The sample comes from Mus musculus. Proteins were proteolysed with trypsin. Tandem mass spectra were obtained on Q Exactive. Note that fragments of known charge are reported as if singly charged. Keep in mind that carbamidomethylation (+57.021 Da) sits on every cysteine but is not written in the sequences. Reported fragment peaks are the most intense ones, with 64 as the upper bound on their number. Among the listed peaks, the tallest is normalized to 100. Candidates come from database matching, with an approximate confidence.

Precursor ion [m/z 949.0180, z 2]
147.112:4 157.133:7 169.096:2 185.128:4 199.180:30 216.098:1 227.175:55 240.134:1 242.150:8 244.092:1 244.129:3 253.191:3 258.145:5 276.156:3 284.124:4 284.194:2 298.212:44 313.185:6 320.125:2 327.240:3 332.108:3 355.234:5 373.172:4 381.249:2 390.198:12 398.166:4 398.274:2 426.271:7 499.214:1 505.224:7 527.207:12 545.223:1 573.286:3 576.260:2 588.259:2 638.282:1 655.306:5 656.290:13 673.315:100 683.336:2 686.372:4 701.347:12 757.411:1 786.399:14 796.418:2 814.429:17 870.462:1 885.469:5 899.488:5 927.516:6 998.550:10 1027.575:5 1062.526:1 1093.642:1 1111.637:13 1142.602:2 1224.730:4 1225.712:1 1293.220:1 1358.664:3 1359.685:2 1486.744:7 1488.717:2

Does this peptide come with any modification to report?
Negative.

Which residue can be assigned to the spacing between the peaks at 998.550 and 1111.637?
Gap of 113.087 observed, consistent with residue mass 113.084 for leucine or isoleucine (L/I).

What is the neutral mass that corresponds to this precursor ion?
1896.021 Da = 2 × (m/z − 1.00728).

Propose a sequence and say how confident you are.
ILAIGASEDKLIPADNEK
Probability: 0.99

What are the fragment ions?
147.112 is y1 +K; 276.156 is y2 +E; 390.198 is y3 +N; 505.224 is y4 +D; 576.260 is y5 +A; 673.315 is y6 +P; 786.399 is y7 +I; 899.488 is y8 +L; 1027.575 is y9 +K; 1142.602 is y10 +D; 1358.664 is y12 +SE; 1486.744 is y14 +GA; 227.175 is b2 +IL; 298.212 is b3 +A; 870.462 is b9; 998.550 is b10 +K; 1111.637 is b11 +L; 1224.730 is b12 +I; 258.145 is y2-H2O; 373.172 is y3-NH3; 655.306 is y6-H2O; 656.290 is y6-NH3; 199.180 is a2; 157.133 is internal-LA-CO; 169.096 is internal-PA; 185.128 is internal-LA; 216.098 is internal-GAS; 242.150 is internal-AIG; 244.092 is internal-NE; 244.129 is internal-DK; 284.124 is internal-PAD; 313.185 is internal-AIGA; 332.108 is internal-SED; 355.234 is internal-LAIG; 398.166 is internal-PADN; 527.207 is internal-PADNE